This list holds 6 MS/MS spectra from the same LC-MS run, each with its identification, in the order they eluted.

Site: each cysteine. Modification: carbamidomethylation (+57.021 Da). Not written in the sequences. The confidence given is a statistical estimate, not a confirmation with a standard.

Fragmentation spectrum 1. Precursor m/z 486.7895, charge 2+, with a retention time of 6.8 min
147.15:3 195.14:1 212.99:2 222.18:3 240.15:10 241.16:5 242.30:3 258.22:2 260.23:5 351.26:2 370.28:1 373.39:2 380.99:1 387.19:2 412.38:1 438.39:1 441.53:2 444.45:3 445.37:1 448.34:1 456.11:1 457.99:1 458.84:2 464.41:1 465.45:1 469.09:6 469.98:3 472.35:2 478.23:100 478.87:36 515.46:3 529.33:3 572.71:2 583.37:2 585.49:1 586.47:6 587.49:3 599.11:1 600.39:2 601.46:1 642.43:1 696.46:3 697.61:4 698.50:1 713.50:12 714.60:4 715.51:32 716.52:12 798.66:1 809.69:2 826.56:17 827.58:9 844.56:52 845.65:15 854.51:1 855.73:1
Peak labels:
478.23,p-H2O²⁺
844.56,y8
715.51,y7
826.56,b8
845.65,y8 M+1
713.50,b7
716.52,y7 M+1
240.15,b2-H2O
827.58,b8 M+1
586.47,y6
260.23,y2
697.61,y7-H2O
714.60,b7 M+1
147.15,y1
696.46,b7-NH3
587.49,y6 M+1
515.46,y5
444.45,y4
529.33,b5
600.39,b6
373.39,y3
387.19,b3
583.37,b6-NH3
Peptide call: KEEAAALLK
Assignment confidence: 99%
Observed mass: 971.564 Da

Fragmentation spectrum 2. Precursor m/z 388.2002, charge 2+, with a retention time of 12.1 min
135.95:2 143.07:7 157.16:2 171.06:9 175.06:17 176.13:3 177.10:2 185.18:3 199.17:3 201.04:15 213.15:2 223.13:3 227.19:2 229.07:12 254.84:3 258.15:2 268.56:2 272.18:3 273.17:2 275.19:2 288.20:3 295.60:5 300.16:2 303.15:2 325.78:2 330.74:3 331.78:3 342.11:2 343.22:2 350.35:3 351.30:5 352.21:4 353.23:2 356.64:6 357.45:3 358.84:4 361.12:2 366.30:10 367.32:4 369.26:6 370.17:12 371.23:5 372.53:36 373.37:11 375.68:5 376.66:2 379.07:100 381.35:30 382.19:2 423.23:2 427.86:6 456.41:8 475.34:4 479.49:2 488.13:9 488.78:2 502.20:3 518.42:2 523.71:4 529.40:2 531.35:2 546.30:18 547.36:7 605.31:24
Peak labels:
379.07,p-H2O²⁺
605.31,y5
175.06,y1
488.13,b5
171.06,b2
143.07,a2
288.20,y2
258.15,b3
Peptide call: GLSDDIR
Assignment confidence: 90%
Observed mass: 774.386 Da

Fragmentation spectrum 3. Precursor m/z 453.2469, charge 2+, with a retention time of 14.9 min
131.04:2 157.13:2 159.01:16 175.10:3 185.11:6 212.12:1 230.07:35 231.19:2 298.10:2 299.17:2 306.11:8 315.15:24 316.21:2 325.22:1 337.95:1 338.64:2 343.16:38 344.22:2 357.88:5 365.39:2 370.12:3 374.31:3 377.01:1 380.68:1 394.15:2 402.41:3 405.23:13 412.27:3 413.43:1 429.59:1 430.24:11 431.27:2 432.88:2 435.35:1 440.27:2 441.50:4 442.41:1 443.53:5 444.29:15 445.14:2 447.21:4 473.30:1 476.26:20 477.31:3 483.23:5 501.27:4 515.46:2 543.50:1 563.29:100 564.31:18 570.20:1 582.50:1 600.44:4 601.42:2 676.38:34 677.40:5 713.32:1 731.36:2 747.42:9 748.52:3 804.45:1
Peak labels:
563.29,y5
343.16,b4
230.07,b3
676.38,y6
315.15,a4
476.26,y4
564.31,y5 M+1
159.01,b2
444.29,p-H2O²⁺
405.23,y3
430.24,b5
747.42,y7
306.11,y2
483.23,b6-H2O
677.40,y6 M+1
501.27,b6
600.44,b7
748.52,y7 M+1
175.10,y1
412.27,b5-H2O
477.31,y4 M+1
374.31,y7²⁺
731.36,b8
131.04,a2
338.64,y6²⁺
431.27,b5 M+1
601.42,b7 M+1
413.43,b5-H2O M+1
Peptide call: TGAISAVMR
Assignment confidence: 99%
Observed mass: 904.479 Da

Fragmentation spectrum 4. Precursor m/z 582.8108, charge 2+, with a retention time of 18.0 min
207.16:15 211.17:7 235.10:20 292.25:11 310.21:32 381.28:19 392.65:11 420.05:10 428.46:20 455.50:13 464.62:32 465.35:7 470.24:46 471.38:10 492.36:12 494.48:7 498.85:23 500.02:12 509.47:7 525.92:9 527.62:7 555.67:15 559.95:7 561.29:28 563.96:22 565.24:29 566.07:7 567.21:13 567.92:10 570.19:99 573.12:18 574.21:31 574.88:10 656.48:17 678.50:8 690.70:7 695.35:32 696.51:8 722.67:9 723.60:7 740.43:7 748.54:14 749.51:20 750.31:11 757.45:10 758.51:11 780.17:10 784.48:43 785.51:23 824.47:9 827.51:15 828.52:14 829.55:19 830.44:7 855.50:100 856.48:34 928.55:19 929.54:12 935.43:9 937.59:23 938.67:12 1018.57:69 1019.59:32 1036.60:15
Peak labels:
855.50,b7
1018.57,b8
470.24,b4
784.48,b6
856.48,b7 M+1
695.35,y5
1019.59,b8 M+1
310.21,y2
574.21,p-H2O²⁺
785.51,b6 M+1
937.59,y7
428.46,b7²⁺
381.28,y3
656.48,b5
827.51,a7
938.67,y7 M+1
292.25,y2-H2O
471.38,b4 M+1
824.47,y6
696.51,y5 M+1
509.47,y4
211.17,b2-NH3
Peptide call: ARLEWQAYK
Assignment confidence: 99%
Observed mass: 1163.607 Da

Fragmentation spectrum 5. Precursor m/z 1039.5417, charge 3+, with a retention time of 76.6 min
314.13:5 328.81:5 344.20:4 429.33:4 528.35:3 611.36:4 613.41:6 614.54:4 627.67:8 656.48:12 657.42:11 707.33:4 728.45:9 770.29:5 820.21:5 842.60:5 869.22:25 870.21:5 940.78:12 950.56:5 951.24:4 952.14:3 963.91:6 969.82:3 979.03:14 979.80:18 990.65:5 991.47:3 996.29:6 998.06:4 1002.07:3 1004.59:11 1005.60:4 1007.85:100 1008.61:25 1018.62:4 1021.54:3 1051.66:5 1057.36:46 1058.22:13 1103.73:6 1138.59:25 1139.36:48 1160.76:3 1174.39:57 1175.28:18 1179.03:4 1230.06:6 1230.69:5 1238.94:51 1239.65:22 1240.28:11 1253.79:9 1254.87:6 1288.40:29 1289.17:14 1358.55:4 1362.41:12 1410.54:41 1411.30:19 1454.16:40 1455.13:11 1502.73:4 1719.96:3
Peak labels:
1007.85,y20²⁺
1174.39,y23²⁺
1238.94,y24²⁺
1057.36,y21²⁺
1410.54,y27²⁺
1454.16,y28²⁺
1288.40,y25²⁺
869.22,y17²⁺
979.03,y19²⁺
940.78,y27³⁺
656.48,y5
1004.59,b9
728.45,y14²⁺
1253.79,y12
1254.87,y12 M+1
1103.73,b10
613.41,a6
314.13,y2-NH3
770.29,b7
328.81,y5²⁺
842.60,y7
950.56,y18²⁺
1005.60,b9 M+1
1002.07,y29³⁺
1160.76,b11
1719.96,y17-NH3
Peptide call: LPSPFVEAYVGGYPAISDALAGVADEPVRR
Assignment confidence: 99%
Observed mass: 3115.603 Da

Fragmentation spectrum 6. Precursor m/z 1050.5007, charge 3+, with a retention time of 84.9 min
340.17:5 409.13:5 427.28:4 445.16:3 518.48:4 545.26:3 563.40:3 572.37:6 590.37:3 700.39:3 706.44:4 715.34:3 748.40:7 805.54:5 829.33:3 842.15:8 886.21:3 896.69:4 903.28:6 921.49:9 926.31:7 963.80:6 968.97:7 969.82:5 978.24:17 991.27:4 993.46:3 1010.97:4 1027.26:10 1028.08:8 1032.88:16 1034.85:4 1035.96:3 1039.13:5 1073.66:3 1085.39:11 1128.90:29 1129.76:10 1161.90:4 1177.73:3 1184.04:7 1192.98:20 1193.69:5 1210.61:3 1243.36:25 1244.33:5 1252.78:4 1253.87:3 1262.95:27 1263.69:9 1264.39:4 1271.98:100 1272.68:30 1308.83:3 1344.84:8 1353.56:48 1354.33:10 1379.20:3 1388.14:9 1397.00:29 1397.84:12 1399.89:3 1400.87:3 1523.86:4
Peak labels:
1271.98,y23²⁺
1353.56,y24²⁺
1272.68,b23²⁺
1128.90,y20²⁺
1397.00,y25²⁺
1262.95,y23-H2O²⁺ or y23-NH3²⁺
1243.36,y22²⁺
1192.98,y21²⁺
978.24,y17²⁺
1085.39,y19²⁺
1027.26,y18²⁺
1388.14,y25-NH3²⁺ or y25-H2O²⁺
921.49,y16²⁺
842.15,y14²⁺ or y23-H2O³⁺
748.40,b7-H2O
340.17,b3-H2O
805.54,y7
706.44,y6
1252.78,y10
445.16,b4
1253.87,y10 M+1
886.21,y15²⁺
700.39,y11²⁺
Peptide call: EDLSYGTQSDVIASVNAFNFWVTSHYAK
Assignment confidence: 99%
Observed mass: 3148.480 Da

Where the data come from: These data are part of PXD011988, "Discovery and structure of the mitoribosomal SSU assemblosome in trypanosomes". The sample comes from Trypanosoma brucei brucei TREU927. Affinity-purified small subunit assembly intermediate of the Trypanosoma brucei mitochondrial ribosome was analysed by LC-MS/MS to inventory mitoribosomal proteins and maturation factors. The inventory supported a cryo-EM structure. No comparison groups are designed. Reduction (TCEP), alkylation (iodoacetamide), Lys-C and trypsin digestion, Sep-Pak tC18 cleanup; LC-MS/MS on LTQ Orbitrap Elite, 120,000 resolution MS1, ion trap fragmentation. Conditions of this sample: strain: TREU927; material: affinity-purified mitoribosomal small subunit assembly intermediate. Proteins were digested with trypsin. Acquired on LTQ Orbitrap Elite. The fragment scans are low resolution (about ±0.5 m/z).